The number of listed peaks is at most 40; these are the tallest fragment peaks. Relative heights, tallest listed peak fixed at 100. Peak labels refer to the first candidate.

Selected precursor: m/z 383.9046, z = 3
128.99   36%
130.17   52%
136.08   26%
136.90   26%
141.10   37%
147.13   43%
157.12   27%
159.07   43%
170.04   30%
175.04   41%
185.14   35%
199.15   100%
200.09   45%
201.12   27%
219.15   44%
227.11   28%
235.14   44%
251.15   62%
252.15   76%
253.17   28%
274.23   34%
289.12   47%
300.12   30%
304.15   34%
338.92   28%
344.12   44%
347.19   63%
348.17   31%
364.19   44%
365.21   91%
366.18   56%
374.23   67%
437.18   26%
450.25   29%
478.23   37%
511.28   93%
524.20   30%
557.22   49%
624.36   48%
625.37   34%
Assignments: 147.13 -> y_1 +K; 374.23 -> y_3 +NL; 511.28 -> y_4 +H; 624.36 -> y_5 +I; 227.11 -> b_2 +LI; 199.15 -> a_2; 437.18 -> b_8-18^2 or b_8-17^2
Interpretation: LIGEIIHNLK
P(correct): 99%
Next best: none
Mods: none | Molecular formula: C53H92N14O14 | Theoretical neutral mass: 1148.6917 Da | Error: +0.2 ppm | Cleavages seen: 5 of 9 | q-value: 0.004 | Order taken from the database: G3-I5, N8-L9

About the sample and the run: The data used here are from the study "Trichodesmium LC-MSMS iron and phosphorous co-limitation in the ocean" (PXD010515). Sample origin: Trichodesmium erythraeum IMS101. The sample: strain: IMS101. For digestion, trypsin was used. For these measurements the instrument was Orbitrap Fusion. MS2 resolution: low (0.5 m/z tolerance).